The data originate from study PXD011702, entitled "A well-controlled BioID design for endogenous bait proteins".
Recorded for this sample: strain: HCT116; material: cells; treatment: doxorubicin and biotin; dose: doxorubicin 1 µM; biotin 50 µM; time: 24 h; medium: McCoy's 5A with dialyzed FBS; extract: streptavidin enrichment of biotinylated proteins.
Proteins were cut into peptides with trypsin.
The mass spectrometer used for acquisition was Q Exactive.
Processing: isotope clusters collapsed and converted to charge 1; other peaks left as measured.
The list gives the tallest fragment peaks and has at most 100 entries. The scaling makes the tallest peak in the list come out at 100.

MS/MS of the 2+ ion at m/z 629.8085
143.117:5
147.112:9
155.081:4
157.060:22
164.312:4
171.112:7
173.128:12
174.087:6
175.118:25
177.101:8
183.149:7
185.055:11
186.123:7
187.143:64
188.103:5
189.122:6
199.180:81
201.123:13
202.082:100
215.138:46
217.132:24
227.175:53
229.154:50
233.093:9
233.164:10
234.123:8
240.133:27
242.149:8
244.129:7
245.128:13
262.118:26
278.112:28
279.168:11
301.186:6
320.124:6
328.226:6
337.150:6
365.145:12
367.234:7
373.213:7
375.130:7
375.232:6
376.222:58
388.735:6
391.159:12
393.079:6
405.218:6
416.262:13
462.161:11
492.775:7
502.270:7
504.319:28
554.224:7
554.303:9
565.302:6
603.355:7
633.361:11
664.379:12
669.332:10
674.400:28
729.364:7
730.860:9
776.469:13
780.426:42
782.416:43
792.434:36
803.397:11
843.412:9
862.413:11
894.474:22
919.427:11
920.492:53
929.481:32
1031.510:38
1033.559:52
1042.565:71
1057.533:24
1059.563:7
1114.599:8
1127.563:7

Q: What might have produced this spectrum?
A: {"SNYNFEKPFL": "very high"}

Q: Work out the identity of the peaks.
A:
m/z 279.168: y2
m/z 376.222: y3
m/z 504.319: y4
m/z 633.361: y5
m/z 780.426: y6
m/z 894.474: y7
m/z 1057.533: y8
m/z 202.082: b2
m/z 365.145: b3
m/z 185.055: b2-NH3
m/z 462.161: b4-NH3
m/z 174.087: a2
m/z 337.150: a3
m/z 391.159: internal NFE
m/z 554.224: internal YNFE

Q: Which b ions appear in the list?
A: b2 and b3.